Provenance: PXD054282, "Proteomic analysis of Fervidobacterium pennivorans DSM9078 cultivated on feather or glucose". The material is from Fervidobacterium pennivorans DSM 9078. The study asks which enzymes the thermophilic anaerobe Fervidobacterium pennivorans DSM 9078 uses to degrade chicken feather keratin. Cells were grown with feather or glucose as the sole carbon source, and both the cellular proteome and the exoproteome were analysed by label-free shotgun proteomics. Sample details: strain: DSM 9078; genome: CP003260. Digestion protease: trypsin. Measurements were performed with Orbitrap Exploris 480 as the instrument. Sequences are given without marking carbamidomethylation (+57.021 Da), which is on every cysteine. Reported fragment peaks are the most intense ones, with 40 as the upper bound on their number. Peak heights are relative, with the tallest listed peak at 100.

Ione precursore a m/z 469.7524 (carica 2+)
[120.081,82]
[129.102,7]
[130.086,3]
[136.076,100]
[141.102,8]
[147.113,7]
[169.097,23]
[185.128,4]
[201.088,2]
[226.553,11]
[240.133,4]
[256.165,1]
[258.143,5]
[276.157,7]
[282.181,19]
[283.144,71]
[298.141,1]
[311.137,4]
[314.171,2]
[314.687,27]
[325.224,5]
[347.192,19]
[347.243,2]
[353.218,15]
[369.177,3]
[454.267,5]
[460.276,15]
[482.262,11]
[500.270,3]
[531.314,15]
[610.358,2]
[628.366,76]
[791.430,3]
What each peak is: {"120.081": "imm F", "129.102": "y(1)-H2O", "130.086": "y(1)-NH3", "136.076": "imm Y", "141.102": "int PA-CO", "147.113": "y(1)", "169.097": "int PA", "185.128": "int AL", "201.088": "int AE", "256.165": "int ALA", "258.143": "y(2)-H2O", "276.157": "y(2)", "282.181": "int PAL", "283.144": "a(2)", "311.137": "b(2)", "314.171": "int LAE", "314.687": "y(6) 2+", "347.192": "y(3)", "353.218": "int PALA", "460.276": "y(4)", "482.262": "int PALAE", "531.314": "y(5)", "610.358": "y(6)-H2O", "628.366": "y(6)", "791.430": "y(7)"}
Ranking:
1. FYPALAEK 99%
Chemical formula: C46H67N9O12 | Error: -0.7 ppm | Share of listed intensity explained: 94% | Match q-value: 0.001 | Species: Fervidobacterium pennivorans | Residues whose order the peaks leave open: none